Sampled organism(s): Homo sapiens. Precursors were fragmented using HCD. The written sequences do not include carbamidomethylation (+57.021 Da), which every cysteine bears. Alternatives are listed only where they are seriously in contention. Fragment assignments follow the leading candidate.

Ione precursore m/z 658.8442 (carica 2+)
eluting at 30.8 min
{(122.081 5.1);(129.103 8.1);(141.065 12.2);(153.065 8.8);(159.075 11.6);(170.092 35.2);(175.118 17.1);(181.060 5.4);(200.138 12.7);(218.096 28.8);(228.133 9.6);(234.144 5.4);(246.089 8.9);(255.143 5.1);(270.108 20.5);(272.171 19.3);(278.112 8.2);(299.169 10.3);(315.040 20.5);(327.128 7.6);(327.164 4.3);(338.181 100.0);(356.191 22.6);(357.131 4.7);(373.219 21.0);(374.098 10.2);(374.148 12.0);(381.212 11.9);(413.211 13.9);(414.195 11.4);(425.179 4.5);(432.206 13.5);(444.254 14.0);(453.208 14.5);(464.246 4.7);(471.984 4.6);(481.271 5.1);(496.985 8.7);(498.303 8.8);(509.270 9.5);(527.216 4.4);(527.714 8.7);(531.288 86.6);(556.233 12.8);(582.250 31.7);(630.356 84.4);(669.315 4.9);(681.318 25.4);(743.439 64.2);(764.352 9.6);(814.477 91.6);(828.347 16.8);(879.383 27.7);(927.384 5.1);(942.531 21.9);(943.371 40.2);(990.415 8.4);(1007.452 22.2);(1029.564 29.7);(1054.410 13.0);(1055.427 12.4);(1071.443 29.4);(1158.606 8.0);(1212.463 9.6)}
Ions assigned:
- 175.12: y1 +R
- 272.17: y2 +P
- 373.22: y3 +T
- 444.25: y4 +A
- 531.29: y5 +S
- 630.36: y6 +V
- 743.44: y7 +L
- 814.48: y8 +A
- 942.53: y9 +Q
- 1029.56: y10 +S
- 1158.61: y11 +E
- 159.08: b2 +GT
- 255.14: y2-NH3
- 356.19: y3-NH3
- 141.07: b2-H2O
- 270.11: b3-H2O
- 556.23: b6-H2O
- 669.32: b7-H2O
Peptide candidates: {"GTESQALVSATPR": "firm"}
Precursor error: +0.5 ppm; Matched intensity: 45%; Cleavages seen: 11 of 12; Precursor neutral mass: 1315.674 Da; Order taken from the database: G1-T2